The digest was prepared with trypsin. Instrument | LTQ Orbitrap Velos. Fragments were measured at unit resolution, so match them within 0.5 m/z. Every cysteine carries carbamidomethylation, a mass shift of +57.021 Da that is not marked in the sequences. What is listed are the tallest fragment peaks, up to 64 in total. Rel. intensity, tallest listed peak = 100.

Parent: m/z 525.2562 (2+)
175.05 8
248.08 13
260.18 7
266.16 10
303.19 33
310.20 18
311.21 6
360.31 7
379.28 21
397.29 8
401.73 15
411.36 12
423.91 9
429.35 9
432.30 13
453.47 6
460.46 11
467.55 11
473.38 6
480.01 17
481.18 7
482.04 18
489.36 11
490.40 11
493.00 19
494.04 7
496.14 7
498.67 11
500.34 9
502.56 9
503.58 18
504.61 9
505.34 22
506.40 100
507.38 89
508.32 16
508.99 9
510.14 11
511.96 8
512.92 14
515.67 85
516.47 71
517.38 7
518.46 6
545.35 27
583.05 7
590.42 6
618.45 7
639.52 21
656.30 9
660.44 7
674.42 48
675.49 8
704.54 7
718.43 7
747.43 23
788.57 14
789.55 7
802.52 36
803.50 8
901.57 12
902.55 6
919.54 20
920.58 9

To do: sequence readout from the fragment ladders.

Taking the precursor at m/z 525.2562 with its charge of 2+, we get a neutral mass of 1048.498 Da.

y series read C-terminus first; origin at water plus a proton (19.018):
y1 175.05: +156.03 = R
y2 303.19: +128.14 = K/Q
y3 432.30: +129.11 = E
y4 545.35: +113.05 = L/I
y5 674.42: +129.07 = E
y6 802.52: +128.10 = K/Q
Subtracting the last y ion from MH+: 246.99 = maybe C(+57.02) + S; order not shown

b ions read from the N-terminal end; the starting point is a proton (1.007):
b2 248.08: +247.07 = maybe C(+57.02) + S; order not shown
b4 505.34: +257.26 = maybe A + W, or C(+57.02) + P, or E + K/Q, or R + T; order not shown
b5 618.45: +113.11 = L/I
b6 747.43: +128.98 = E
From the end of the b ladder to the whole peptide (MH+, less water): 284.06 = maybe F + H, or H + M(+15.99), or K/Q + R; order not shown

That gives <gap 247.07>(K/Q)ELE(K/Q)R; these steps do not settle the rest. I and L are not distinguished.

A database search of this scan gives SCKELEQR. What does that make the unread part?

247.07 = SC(cam) (calculated 247.063)
Calculated mass 1048.497 Da; observed 1048.498 Da.

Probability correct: 0.99
Peak annotations: y5 674.42 | y6 802.52 | y2 303.19 | y4 545.35 | b6 747.43 | b4 505.34 | y7^2+ 482.04 | b2 248.08 | y3 432.30 | y6 iso1 803.50 | y1 175.05 | y5 iso1 675.49 | b5 618.45 | a5 590.42